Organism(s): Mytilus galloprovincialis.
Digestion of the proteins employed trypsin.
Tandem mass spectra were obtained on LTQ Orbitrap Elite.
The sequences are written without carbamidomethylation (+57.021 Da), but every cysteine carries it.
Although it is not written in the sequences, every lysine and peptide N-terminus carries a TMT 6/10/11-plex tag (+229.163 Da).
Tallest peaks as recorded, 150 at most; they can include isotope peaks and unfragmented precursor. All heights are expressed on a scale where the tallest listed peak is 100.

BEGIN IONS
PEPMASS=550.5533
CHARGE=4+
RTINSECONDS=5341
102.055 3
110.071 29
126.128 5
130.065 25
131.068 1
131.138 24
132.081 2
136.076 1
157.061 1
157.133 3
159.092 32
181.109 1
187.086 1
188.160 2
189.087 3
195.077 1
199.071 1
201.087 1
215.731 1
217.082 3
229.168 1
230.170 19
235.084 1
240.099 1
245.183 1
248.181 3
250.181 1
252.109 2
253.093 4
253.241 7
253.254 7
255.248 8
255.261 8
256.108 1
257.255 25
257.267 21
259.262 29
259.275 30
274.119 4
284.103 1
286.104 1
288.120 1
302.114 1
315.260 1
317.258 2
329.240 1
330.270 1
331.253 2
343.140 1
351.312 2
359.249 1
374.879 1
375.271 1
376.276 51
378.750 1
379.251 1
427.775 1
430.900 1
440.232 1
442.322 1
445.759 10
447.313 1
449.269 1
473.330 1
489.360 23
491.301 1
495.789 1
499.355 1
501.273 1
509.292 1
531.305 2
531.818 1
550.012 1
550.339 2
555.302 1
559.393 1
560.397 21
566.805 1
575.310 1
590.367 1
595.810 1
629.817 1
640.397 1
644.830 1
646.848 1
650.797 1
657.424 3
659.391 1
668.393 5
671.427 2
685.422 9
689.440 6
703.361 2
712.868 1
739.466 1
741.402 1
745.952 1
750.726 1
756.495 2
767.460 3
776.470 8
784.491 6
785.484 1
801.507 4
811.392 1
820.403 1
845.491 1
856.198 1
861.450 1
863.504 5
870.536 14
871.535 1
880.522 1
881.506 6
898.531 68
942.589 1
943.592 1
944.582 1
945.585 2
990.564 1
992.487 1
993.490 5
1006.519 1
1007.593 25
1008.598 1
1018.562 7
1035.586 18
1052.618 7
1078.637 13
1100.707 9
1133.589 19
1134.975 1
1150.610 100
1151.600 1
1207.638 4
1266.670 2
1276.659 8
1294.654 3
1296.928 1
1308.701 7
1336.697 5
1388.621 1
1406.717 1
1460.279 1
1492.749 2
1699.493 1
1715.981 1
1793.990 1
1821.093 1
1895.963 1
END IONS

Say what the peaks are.
376.276: y1 +K, 489.360: y2 +I, 245.183: y2++, 560.397: y3 +A, 689.440: y4 +E, 776.470: y5 +S, 863.504: y6 +S, 499.355: b2 +IR, 250.181: b2++, 685.422: b4 +GE, 784.491: b5 +V, 898.531: b6 +N, 1035.586: b7 +H, 1150.610: b8 +D, 1336.697: b9 +W, 820.403: b12++ +SSE, 359.249: y1-NH3, 671.427: y4-H2O, 845.491: y6-H2O, 668.393: b4-NH3, 767.460: b5-NH3, 880.522: b6-H2O, 881.506: b6-NH3, 1018.562: b7-NH3, 509.292: b7-H2O++, 1133.589: b8-NH3, 566.805: b8-H2O++, 703.361: b10-H2O++, 1492.749: b11-H2O, 811.392: b12-H2O++, 315.260: a1, 657.424: a4, 756.495: a5, 870.536: a6, 1007.593: a7, 1308.701: a9, 189.087: SE-CO internal, 199.071: SE-H2O internal, 201.087: EA internal, 217.082: SE internal, 252.109: NH internal, 253.093: HD internal, 256.108: WS-H2O internal, 274.119: WS internal, 288.120: SEA internal, 302.114: DW internal, 102.055: immonium E, 110.071: immonium H, 159.092: immonium W, 230.170: whole tag, 126.128: reporter, 131.138: reporter, 871.535: a6 isotope, 1008.598: a7 isotope

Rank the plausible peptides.
IRGEVNHDWSSEAIK - 0.99

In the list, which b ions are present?
b2, b4, b5, b6, b7, b8, b9 and b12.

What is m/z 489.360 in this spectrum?
mz=489.360; ion=y2; description=the last 2 residues (IK), charge 1+

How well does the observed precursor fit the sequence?
Calculated m/z: 550.5535; error: -0.4 ppm.